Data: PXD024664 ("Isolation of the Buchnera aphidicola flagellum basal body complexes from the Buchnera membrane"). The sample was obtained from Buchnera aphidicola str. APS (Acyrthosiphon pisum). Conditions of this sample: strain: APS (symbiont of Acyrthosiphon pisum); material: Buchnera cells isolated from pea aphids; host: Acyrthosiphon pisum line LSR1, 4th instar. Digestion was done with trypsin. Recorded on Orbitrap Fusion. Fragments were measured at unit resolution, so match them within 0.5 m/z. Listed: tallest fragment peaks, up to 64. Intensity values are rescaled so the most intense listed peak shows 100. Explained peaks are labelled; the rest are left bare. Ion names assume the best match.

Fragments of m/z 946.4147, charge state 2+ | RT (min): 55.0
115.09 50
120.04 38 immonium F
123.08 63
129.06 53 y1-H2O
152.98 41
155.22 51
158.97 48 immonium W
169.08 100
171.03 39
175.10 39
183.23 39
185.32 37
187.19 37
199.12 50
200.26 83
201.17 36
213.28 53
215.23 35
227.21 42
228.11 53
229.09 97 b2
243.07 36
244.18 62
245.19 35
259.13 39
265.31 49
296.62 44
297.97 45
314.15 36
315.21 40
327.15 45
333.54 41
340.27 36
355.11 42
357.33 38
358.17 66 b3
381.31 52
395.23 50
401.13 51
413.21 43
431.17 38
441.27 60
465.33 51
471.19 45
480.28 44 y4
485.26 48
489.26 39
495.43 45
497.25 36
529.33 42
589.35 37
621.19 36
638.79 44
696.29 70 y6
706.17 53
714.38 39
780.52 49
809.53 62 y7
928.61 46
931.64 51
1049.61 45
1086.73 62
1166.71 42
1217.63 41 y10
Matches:
  IDEWMMNYLSEFEGK, probability 98%
Theoretical neutral mass: 1890.8168 Da | Matched intensity: 17% | Bonds covered: 6 of 14 | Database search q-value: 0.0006 | Protein match: Chaperone protein HtpG (htpG, P57555) | Neutral mass: 1890.815 Da